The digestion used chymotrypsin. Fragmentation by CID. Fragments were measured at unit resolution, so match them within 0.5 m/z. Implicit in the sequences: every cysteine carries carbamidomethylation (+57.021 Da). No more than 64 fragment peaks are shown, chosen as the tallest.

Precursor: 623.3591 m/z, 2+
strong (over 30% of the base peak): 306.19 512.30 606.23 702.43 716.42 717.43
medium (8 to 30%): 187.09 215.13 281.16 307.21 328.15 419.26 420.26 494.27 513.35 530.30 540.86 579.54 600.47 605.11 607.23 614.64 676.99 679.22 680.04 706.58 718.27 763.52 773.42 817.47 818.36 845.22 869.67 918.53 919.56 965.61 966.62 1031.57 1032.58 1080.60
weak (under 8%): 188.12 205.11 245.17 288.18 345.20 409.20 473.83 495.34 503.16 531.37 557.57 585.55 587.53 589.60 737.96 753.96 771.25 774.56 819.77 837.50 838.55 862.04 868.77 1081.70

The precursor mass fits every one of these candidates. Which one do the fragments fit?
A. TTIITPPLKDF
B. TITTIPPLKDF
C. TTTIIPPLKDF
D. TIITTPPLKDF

The peptide is TIITTPPLKDF (D). Number of matched b and y ions: 9 for A, 10 for B, 8 for C and 13 for D.

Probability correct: 0.99
Peaks accounted for:
716.42	y6
717.43	y6 M+1
512.30	b5-H2O
614.64	prec-H2O^2
1031.57	y9
530.30	b5
965.61	b9
215.13	b2
281.16	y2
918.53	y8
513.35	b5-H2O M+1
817.47	y7
187.09	a2
540.86	b10^2
328.15	b3
1080.60	b10
1081.70	b10 M+1
837.50	b8
409.20	y3